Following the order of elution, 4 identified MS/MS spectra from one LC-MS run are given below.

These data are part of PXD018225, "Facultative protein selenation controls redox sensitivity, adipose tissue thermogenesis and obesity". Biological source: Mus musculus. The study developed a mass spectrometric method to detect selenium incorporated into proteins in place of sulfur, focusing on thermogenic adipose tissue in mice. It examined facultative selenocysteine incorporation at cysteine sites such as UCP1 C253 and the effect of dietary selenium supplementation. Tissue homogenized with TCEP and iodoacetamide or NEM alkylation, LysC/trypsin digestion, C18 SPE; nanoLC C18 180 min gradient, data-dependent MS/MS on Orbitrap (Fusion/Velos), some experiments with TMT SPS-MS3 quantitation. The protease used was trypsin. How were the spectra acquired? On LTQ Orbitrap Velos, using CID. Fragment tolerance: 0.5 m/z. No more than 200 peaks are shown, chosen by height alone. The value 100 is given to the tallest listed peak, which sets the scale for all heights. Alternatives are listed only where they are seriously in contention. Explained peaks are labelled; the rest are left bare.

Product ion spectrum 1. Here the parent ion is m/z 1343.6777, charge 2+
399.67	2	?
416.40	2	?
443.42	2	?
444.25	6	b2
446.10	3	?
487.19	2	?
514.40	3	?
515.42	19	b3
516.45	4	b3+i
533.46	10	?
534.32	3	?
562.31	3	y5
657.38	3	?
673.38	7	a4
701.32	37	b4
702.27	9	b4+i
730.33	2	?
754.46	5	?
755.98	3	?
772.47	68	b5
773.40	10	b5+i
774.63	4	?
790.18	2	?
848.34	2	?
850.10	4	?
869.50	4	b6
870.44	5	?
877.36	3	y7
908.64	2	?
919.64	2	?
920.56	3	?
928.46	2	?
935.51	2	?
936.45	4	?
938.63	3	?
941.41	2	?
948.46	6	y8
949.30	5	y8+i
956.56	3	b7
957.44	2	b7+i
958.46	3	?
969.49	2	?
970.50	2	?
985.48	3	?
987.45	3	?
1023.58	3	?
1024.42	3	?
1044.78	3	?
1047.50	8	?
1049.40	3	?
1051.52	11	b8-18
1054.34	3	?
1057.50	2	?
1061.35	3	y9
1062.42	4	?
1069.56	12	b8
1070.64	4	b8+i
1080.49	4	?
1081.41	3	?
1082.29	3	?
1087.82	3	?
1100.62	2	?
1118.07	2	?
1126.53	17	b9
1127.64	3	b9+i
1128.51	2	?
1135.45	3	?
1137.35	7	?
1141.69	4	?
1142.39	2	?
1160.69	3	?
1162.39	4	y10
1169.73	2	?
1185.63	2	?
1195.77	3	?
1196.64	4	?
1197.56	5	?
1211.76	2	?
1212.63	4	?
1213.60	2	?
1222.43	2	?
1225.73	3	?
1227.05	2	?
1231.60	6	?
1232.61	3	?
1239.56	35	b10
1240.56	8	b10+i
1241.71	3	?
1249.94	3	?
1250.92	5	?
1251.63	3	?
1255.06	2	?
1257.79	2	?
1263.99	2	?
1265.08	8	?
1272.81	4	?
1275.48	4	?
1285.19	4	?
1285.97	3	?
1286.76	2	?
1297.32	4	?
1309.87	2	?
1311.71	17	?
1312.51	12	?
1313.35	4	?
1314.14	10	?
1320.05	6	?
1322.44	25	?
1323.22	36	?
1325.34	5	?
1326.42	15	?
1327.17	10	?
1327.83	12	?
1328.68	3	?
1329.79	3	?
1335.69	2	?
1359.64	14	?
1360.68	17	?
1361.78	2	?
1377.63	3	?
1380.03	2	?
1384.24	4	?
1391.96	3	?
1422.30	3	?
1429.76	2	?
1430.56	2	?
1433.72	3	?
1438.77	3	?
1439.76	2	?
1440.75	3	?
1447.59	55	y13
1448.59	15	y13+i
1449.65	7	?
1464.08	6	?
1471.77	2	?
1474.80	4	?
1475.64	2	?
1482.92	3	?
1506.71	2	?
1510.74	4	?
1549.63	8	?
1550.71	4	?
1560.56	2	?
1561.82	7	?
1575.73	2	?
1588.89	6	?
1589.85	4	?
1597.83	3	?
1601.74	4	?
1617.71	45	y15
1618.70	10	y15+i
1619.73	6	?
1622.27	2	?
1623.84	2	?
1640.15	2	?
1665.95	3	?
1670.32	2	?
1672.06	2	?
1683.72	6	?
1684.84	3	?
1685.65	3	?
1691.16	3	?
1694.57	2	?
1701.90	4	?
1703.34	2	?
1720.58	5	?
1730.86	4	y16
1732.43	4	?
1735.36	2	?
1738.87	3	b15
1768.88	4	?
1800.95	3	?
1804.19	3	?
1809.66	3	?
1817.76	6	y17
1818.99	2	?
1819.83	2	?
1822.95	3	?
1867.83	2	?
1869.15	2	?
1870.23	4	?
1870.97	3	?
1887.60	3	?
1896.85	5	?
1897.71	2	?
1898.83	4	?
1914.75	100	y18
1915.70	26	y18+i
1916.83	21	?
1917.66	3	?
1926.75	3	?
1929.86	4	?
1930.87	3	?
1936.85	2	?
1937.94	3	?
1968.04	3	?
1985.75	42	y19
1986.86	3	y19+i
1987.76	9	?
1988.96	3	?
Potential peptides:
- (tmt)-DVAWAPSIGLPTSTIASC(nem)SQDGR, probability 99%
Modified residues: a TMT 6/10/11-plex tag on the N-terminus and N-ethylmaleimide on C18

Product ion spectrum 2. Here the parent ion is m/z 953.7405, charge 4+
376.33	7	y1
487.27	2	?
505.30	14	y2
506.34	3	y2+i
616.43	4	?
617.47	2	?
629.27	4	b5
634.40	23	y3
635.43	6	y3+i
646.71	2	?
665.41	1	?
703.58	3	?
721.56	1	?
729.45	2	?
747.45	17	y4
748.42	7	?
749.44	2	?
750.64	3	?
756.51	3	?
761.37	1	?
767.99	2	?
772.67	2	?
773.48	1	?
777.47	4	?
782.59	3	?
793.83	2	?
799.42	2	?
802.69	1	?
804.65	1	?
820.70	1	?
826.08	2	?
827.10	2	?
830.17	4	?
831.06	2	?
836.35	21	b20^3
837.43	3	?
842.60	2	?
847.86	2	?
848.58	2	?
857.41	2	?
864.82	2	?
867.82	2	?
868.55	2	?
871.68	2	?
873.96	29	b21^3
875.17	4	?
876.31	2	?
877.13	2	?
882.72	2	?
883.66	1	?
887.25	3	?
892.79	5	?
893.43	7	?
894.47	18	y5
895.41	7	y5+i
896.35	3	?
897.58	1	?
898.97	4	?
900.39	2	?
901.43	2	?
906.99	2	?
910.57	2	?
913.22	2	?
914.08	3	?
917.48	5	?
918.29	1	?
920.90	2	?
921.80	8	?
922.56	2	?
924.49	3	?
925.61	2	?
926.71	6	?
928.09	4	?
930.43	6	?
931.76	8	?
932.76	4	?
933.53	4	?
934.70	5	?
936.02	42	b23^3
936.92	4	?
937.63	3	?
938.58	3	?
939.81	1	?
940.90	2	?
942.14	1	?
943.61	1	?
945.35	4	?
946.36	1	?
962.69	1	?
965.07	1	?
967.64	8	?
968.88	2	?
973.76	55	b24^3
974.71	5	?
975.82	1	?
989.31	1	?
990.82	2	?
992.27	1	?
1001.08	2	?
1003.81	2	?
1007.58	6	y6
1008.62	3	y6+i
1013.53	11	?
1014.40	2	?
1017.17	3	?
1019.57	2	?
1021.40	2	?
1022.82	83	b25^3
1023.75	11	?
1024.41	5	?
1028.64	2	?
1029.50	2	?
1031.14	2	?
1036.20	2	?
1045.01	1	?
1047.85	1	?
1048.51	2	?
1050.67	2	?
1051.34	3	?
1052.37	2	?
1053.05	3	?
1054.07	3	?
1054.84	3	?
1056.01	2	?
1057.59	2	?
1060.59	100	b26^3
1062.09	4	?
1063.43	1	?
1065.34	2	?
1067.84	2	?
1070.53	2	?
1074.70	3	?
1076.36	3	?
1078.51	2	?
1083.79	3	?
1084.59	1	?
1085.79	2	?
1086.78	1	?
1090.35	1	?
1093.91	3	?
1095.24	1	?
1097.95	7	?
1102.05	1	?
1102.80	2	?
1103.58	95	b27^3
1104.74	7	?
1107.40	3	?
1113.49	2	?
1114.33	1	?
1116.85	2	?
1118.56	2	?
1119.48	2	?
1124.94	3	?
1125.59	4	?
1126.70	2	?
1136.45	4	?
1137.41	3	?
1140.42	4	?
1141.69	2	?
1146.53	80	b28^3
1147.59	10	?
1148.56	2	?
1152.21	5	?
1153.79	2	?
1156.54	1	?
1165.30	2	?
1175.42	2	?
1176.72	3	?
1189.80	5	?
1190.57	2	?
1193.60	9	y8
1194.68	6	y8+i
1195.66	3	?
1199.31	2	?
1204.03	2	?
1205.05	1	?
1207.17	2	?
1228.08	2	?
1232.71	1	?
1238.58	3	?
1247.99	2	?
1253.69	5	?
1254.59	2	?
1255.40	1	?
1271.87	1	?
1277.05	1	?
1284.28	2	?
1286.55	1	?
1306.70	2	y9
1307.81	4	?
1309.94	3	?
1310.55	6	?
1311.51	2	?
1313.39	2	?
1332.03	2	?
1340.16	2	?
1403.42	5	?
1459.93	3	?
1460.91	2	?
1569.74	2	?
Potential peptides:
- (tmt)-AAAADHRQELIEC(nem)VANSDEQLGELFLEEK(tmt), probability 99%
Modified residues: a TMT 6/10/11-plex tag on the N-terminus, N-ethylmaleimide on C13 and a TMT 6/10/11-plex tag on K29

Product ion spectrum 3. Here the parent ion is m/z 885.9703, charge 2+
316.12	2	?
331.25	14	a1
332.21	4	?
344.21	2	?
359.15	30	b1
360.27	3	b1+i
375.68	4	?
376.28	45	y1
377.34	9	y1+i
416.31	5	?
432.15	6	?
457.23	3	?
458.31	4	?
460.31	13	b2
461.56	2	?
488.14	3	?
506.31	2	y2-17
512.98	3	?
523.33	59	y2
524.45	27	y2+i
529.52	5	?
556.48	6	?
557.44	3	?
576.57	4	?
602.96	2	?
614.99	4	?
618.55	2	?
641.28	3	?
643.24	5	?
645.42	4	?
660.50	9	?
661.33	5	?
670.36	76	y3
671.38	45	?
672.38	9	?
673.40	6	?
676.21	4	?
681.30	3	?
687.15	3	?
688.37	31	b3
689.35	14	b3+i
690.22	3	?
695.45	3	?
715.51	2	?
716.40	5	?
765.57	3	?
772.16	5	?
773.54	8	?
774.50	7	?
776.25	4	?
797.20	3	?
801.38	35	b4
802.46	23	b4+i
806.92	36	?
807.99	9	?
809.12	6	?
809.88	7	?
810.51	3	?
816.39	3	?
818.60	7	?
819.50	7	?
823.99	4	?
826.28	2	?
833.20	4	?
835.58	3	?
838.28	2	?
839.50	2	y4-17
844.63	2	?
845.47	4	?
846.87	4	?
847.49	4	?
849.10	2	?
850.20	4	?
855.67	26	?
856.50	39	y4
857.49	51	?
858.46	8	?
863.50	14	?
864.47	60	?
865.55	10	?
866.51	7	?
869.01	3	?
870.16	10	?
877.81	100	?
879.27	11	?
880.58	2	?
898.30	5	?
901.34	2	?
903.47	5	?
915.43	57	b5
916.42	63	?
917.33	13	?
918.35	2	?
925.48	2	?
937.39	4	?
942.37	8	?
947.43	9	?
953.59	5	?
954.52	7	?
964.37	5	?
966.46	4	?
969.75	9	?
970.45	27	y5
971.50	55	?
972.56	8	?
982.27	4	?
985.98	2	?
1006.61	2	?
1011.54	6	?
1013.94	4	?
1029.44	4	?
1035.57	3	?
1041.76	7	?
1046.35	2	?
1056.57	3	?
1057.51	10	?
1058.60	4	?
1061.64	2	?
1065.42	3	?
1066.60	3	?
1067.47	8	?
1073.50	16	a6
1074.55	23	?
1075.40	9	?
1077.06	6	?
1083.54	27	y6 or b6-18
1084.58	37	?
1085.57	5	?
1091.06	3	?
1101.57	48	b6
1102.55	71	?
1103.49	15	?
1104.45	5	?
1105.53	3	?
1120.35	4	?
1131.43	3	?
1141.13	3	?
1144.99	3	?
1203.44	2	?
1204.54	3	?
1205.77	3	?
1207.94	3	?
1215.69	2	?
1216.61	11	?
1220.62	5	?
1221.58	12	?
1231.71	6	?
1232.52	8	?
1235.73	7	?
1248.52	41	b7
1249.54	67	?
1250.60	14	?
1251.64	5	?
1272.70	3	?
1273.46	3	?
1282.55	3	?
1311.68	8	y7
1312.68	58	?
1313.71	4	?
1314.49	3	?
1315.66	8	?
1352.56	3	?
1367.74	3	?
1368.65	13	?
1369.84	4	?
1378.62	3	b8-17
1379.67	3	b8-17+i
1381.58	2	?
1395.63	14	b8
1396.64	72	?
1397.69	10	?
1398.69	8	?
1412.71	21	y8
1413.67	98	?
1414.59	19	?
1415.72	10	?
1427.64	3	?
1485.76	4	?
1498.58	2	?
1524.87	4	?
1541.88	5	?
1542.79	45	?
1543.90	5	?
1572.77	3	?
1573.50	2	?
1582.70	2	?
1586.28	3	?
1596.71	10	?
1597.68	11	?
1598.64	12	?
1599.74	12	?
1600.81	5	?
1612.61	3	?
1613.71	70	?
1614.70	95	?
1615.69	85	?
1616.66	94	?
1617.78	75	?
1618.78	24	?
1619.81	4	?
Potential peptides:
- (tmt)-ETC(nem)LNWFFK(tmt), probability 99%
Modified residues: a TMT 6/10/11-plex tag on the N-terminus, N-ethylmaleimide on C3 and a TMT 6/10/11-plex tag on K9

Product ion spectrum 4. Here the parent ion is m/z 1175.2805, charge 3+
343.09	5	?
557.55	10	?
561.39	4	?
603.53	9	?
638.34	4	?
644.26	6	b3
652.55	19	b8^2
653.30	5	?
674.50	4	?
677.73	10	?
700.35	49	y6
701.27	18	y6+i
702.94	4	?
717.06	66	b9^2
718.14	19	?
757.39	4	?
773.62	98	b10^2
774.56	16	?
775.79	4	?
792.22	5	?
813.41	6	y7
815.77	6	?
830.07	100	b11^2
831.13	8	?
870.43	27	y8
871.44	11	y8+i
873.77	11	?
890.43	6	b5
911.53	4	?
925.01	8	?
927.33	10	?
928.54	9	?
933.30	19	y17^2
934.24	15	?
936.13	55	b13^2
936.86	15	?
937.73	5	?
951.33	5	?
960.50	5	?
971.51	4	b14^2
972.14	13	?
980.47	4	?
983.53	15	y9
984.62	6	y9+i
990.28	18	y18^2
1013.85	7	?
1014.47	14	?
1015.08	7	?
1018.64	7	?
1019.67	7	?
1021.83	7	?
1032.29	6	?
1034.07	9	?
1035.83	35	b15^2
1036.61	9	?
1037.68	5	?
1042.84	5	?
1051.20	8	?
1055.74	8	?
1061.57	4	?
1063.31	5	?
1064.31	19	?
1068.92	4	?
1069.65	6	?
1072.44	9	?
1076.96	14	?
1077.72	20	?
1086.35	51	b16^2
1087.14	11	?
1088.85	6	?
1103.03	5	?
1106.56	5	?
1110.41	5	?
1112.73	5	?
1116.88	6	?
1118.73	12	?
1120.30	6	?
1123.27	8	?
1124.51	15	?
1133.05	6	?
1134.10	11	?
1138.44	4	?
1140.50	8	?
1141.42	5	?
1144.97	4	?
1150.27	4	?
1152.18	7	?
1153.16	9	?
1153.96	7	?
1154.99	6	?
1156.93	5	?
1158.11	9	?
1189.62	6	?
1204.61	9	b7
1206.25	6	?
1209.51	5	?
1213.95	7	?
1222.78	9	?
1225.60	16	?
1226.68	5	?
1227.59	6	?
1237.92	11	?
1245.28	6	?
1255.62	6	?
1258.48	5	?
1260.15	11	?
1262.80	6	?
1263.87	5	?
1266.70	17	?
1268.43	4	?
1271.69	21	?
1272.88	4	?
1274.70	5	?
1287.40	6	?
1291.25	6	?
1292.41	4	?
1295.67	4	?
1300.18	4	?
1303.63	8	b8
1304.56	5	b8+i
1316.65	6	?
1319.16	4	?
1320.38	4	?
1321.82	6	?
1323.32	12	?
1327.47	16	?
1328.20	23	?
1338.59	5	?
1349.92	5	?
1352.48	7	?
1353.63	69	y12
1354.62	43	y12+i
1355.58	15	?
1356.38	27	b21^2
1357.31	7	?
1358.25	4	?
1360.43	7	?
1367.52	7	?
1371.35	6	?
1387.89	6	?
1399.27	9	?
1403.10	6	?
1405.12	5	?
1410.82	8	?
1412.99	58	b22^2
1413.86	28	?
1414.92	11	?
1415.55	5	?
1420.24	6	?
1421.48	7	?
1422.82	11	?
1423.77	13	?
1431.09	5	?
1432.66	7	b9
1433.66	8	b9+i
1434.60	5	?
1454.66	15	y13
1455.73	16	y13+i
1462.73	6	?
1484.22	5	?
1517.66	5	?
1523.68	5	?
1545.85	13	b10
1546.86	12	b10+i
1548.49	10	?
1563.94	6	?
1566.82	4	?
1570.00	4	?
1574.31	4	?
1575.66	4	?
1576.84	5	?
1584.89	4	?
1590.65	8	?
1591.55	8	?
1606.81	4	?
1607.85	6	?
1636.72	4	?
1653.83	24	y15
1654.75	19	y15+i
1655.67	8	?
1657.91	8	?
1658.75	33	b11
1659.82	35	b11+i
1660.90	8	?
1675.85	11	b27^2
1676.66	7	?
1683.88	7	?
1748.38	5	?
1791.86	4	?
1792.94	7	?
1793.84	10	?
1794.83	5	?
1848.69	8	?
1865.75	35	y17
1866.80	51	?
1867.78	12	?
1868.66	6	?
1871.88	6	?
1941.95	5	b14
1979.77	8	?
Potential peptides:
- (tmt)-REEFVQWVELLPDAQTPSWLGLPNNAER, probability 99%
Modified residues: a TMT 6/10/11-plex tag on the N-terminus